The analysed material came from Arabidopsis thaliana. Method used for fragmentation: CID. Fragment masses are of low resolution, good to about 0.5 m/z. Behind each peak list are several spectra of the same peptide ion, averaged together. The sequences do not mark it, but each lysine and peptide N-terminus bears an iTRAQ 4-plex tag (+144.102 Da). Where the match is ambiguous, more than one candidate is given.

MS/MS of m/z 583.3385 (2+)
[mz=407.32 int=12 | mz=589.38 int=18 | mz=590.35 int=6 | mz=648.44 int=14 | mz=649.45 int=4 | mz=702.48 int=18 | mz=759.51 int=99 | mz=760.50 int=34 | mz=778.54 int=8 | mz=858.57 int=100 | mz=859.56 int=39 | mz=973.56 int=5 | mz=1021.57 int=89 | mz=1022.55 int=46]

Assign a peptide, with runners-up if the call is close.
{"YVGLAETIR": 0.99}

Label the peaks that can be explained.
407.32 [b2], 589.38 [y5], 590.35 [y5 M+1], 648.44 [b5], 649.45 [b5 M+1], 702.48 [y6], 759.51 [y7], 760.50 [y7 M+1], 858.57 [y8], 859.56 [y8 M+1], 973.56 [b8-H2O]

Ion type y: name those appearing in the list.
y5, y6, y7 and y8.

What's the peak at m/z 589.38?
mz=589.38; ion=y5; description=the last 5 residues (AETIR), charge 1+